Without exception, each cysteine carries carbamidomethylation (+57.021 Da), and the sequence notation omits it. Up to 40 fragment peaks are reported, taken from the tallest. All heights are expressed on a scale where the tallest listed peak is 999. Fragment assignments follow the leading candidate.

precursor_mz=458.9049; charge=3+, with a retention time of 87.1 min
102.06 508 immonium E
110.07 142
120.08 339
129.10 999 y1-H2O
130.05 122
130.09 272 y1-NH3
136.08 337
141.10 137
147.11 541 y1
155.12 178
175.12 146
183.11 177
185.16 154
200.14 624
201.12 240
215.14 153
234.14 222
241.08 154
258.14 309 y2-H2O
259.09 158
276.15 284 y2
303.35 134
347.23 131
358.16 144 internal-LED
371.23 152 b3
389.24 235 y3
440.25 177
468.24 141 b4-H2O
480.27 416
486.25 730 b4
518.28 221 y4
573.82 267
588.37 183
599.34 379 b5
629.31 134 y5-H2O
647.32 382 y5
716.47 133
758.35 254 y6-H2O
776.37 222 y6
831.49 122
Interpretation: KLEDIEEELEK
Probability correct: 99%
Chemical formula: C59H99N13O24
Precursor error: +0.2 ppm
Explained intensity: 55%
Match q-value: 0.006
Neutral mass: 1373.693 Da

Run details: Recorded for this sample: organism: microbial mat metagenome (Epsilon- and Gammaproteobacteria); material: filamentous microbial biofilm; setting: shallow-water marine gas vent, about 3 m depth; extract: total protein, Laemmli buffer and urea, in-gel trypsin digest; method: label-free nanoLC-MS/MS, C18, Q Exactive HF, data-dependent acquisition. Cleaved with trypsin.